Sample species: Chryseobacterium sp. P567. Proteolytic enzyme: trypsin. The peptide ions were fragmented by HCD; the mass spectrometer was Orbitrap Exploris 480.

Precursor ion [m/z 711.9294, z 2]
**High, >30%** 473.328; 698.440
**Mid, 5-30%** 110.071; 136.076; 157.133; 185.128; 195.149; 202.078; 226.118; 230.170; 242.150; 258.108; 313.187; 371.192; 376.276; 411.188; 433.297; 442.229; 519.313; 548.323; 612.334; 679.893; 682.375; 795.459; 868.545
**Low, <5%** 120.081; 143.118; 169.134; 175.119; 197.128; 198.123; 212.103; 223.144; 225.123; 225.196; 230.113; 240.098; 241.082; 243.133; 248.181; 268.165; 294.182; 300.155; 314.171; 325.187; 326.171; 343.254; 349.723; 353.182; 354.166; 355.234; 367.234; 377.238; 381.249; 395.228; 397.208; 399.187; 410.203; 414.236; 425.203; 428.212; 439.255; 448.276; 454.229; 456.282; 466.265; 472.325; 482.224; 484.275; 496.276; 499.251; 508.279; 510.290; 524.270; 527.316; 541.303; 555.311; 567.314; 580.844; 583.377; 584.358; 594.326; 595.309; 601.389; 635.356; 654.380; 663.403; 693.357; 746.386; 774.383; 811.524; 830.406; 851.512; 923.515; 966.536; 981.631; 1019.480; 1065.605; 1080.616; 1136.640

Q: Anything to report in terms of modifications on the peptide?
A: Yes. Reportable: a TMT 6/10/11-plex tag on K11.

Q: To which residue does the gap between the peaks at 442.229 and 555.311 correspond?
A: Gap of 113.082 observed, consistent with residue mass 113.084 for leucine or isoleucine (L/I).

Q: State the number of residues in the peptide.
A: 11 residues in total.

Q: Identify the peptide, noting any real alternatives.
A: ALQELGIPQPK(+229.16)
Conf.: 0.99

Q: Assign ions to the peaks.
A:
157.133 → a2
185.128 → b2
198.123 → int. PQ-CO
225.123 → int. EL-H2O
226.118 → int. PQ
230.113 → int. QE-CO
230.170 → whole tag
240.098 → int. QE-H2O
242.150 → int. LQ
243.133 → int. EL
258.108 → int. QE
268.165 → int. GIP
300.155 → int. ELG
313.187 → b3
353.182 → int. LQE-H2O
371.192 → int. LQE
376.276 → y1
381.249 → int. LGIP
414.236 → a4
425.203 → b4-NH3
428.212 → int. QELG
442.229 → b4
473.328 → y2
484.275 → int. LQEL
527.316 → a5
555.311 → b5
583.377 → y3-H2O
584.358 → y3-NH3
594.326 → b6-H2O
595.309 → b6-NH3
601.389 → y3
612.334 → b6
698.440 → y4
811.524 → y5
851.512 → y6-NH3
868.545 → y6
981.631 → y7

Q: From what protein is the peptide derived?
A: Carbamoyl phosphate synthase large chain (carB, A0A0N0IXM6, Chryseobacterium indologenes), residues 674 to 684.

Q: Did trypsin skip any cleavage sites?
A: Count: 0.

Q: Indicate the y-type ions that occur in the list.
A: y1, y2, y3, y4, y5, y6 and y7.